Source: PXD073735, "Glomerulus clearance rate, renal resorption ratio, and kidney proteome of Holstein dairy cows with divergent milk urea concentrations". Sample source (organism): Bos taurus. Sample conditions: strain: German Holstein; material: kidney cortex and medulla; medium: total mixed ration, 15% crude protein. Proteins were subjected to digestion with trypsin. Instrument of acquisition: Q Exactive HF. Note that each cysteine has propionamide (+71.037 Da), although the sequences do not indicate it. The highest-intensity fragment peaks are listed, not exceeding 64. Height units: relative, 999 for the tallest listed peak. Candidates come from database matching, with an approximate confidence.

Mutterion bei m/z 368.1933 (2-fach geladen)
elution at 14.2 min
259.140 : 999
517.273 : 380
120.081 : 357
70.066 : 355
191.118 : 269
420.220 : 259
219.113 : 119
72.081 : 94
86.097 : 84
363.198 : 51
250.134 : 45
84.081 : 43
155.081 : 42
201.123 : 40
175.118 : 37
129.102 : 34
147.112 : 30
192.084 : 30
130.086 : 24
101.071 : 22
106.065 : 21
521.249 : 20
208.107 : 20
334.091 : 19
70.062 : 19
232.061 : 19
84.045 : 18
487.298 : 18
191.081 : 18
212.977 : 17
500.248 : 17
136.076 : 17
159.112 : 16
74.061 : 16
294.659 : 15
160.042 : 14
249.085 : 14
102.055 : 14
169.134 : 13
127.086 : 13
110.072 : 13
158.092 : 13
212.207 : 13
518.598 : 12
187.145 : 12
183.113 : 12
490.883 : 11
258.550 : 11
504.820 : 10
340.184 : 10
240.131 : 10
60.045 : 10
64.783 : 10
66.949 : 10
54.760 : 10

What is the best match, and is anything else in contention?
1. FAPGSTR (95%)

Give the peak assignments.
y(1): 175.12
y(3): 363.20
y(4): 420.22
y(5): 517.27
y(5)^2: 259.14
y(6)^2: 294.66
b(2): 219.11
y(1)-NH3: 158.09
y(5)-NH3: 500.25
y(5)-H2O^2: 250.13
a(2): 191.12
int. PG-CO: 127.09
int. PG: 155.08
imm. S: 60.05
imm. P: 70.07
imm. T: 74.06
imm. F: 120.08

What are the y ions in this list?
y1, y3, y4, y5 and y6.

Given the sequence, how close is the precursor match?
The expected m/z is 368.1928, making the error +1.2 ppm.